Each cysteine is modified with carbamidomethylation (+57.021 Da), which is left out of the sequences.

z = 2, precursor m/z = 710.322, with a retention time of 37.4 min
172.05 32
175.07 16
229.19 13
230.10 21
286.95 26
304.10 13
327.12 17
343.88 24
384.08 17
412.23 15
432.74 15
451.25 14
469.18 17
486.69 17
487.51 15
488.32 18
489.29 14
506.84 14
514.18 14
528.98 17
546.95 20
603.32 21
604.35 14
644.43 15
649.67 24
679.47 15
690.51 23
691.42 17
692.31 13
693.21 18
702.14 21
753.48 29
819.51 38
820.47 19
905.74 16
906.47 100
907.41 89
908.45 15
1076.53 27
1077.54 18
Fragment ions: b2 = 172.05 | y1 = 175.07 | b3 = 229.19 | y2 = 304.10 | b4-NH3 = 327.12 | b5-NH3 = 384.08 | y4 = 488.32 | b6 = 514.18 | y5 = 603.32 | y7 = 819.51 | y7 M+1 = 820.47 | y8 = 906.47 | y10 = 1076.53 | y10 M+1 = 1077.54
Suggested sequence: NGGDGLSESDLAER (99%)
Molecular formula: C55H90N18O26
Monoisotopic mass: 1418.6274 Da
Intensity explained: 40%
Cleavages seen: 9 of 13

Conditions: This one is from Methylorubrum extorquens PA1. Recorded for this sample: strain: PA1; material: bacterial cells. Proteins were cut into peptides with trypsin. The mass spectrometer used was Orbitrap Fusion, with HCD as the fragmentation method. Low-resolution MS/MS; allow 0.5 m/z on fragment masses.